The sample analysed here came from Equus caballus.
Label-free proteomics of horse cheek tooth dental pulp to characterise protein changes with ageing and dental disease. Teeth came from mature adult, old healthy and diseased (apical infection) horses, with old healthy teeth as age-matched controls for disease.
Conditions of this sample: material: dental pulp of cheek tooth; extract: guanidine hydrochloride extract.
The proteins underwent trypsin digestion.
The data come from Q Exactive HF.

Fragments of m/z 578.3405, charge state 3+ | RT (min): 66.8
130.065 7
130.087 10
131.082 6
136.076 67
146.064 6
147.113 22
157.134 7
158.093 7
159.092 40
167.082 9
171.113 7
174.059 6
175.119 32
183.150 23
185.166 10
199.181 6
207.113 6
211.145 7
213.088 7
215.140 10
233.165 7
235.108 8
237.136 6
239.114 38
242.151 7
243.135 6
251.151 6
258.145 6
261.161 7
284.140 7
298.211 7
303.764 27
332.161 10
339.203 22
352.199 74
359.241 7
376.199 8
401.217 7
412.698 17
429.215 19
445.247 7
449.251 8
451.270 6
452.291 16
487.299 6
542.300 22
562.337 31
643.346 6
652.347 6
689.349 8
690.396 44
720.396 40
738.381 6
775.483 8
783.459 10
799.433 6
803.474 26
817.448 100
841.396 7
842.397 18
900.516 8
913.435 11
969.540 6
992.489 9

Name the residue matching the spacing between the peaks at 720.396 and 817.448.
Difference 97.052, in line with proline (P) (residue mass 97.053).

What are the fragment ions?
147.11 is y1+; 720.40 is y6+; 817.45 is y7+; 239.11 is b2+; 352.20 is b3+; 449.25 is b4+; 562.34 is b5+; 690.40 is b6+; 803.47 is b7+; 130.09 is y1-NH3+; 258.15 is y2-H2O+; 799.43 is y7-H2O+; 775.48 is a7+; 183.15 is internal LP-CO; 207.11 is internal SF-CO; 211.15 is internal LP; 215.14 is internal LE-CO; 233.17 is internal FL-CO; 235.11 is internal SF; 242.15 is internal IQ; 243.14 is internal LE; 251.15 is internal HL; 261.16 is internal FL; 332.16 is internal PSF; 339.20 is internal PIQ; 429.22 is internal PPSF; 445.25 is internal PSFL; 452.29 is internal LPIQ; 542.30 is internal PPSFL

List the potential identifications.
THLPIQLLPPSFLEK
Probability correct: 99%